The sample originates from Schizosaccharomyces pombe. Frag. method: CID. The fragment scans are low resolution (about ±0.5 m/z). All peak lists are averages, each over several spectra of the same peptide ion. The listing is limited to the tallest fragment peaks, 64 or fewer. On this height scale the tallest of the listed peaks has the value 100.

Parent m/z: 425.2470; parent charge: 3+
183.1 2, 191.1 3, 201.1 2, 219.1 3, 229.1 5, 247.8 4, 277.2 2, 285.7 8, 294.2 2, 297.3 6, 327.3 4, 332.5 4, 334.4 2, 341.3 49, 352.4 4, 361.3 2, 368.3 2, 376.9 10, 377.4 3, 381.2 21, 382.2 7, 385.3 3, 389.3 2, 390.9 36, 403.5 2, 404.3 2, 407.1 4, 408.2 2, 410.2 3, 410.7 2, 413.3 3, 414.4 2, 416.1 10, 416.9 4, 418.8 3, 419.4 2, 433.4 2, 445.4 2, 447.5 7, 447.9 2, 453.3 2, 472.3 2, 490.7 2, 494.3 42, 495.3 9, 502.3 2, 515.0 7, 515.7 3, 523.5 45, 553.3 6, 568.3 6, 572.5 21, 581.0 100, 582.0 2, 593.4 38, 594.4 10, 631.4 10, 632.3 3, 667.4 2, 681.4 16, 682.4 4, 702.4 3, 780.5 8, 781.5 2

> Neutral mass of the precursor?
By the relation M = (m/z − 1.00728) × 3, M is 1272.719 Da.

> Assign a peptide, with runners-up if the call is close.
IDRPAQVISFK, 0.99

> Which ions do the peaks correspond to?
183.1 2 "n/a", 191.1 3 "n/a", 201.1 2 "n/a", 219.1 3 "n/a", 229.1 5 "b2", 247.8 4 "n/a", 277.2 2 "n/a", 285.7 8 "n/a", 294.2 2 "n/a", 297.3 6 "y5++", 327.3 4 "n/a", 332.5 4 "n/a", 334.4 2 "n/a", 341.3 49 "b6++", 352.4 4 "n/a", 361.3 2 "n/a", 368.3 2 "n/a", 376.9 10 "n/a", 377.4 3 "n/a", 381.2 21 "y3", 382.2 7 "y3 isotope", 385.3 3 "b3", 389.3 2 "n/a", 390.9 36 "b7++", 403.5 2 "n/a", 404.3 2 "n/a", 407.1 4 "n/a", 408.2 2 "n/a", 410.2 3 "n/a", 410.7 2 "n/a", 413.3 3 "n/a", 414.4 2 "n/a", 416.1 10 "n/a", 416.9 4 "n/a", 418.8 3 "n/a", 419.4 2 "n/a", 433.4 2 "n/a", 445.4 2 "n/a", 447.5 7 "n/a", 447.9 2 "n/a", 453.3 2 "n/a", 472.3 2 "n/a", 490.7 2 "n/a", 494.3 42 "y4", 495.3 9 "y4 isotope", 502.3 2 "n/a", 515.0 7 "n/a", 515.7 3 "n/a", 523.5 45 "y9++", 553.3 6 "b5", 568.3 6 "n/a", 572.5 21 "n/a", 581.0 100 "y10++", 582.0 2 "n/a", 593.4 38 "y5", 594.4 10 "y5 isotope", 631.4 10 "n/a", 632.3 3 "n/a", 667.4 2 "n/a", 681.4 16 "b6", 682.4 4 "b6 isotope", 702.4 3 "n/a", 780.5 8 "b7", 781.5 2 "b7 isotope"

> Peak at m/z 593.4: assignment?
The peak at m/z 593.4 is assigned to y5, which represents the last 5 residues (VISFK), charge 1+.